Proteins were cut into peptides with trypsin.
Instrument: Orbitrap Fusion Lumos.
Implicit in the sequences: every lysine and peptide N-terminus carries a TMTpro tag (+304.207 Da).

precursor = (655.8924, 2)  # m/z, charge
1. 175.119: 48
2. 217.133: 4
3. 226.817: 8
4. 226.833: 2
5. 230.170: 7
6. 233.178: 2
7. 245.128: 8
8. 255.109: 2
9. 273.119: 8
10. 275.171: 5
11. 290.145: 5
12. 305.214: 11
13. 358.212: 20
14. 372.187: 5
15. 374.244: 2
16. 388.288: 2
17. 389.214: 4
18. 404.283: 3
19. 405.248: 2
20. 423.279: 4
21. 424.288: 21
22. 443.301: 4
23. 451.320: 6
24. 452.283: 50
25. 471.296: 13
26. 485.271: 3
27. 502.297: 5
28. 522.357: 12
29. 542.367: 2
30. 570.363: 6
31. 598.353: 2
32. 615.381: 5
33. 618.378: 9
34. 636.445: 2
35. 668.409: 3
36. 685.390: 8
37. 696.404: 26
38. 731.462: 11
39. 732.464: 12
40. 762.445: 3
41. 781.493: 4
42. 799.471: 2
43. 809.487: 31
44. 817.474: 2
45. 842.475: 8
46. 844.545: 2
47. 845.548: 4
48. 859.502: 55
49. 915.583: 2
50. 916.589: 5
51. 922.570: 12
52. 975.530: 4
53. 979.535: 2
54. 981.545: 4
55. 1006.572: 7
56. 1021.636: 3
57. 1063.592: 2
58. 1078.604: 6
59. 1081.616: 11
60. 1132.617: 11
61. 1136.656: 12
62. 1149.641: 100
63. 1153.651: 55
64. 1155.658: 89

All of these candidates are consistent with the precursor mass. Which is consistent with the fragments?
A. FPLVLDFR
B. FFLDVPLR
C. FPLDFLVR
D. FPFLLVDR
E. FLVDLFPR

D, i.e. FPFLLVDR. The matched b and y ions number 5 for A, 4 for B, 5 for C, 13 for D and 4 for E.

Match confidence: very strong, 99%
Assigned peaks: 175.119 = y1; 290.145 = y2; 389.214 = y3; 502.297 = y4; 615.381 = y5; 762.445 = y6; 859.502 = y7; 452.283 = b1; 696.404 = b3; 809.487 = b4; 922.570 = b5; 1021.636 = b6; 1136.656 = b7; 273.119 = y2-NH3; 372.187 = y3-NH3; 485.271 = y4-NH3; 598.353 = y5-NH3; 842.475 = y7-NH3; 424.288 = a1; 668.409 = a3; 781.493 = a4; 358.212 = internal PFL; 374.244 = internal FLL; 471.296 = internal PFLL; 570.363 = internal PFLLV; 685.390 = internal PFLLVD; 305.214 = intact tag
Probably mixed in: VVDILALGQNIAK [z=3] - 451.320 = y1; 522.357 = y2; 618.378 = b3; 731.462 = b4; 844.545 = b5; 915.583 = b6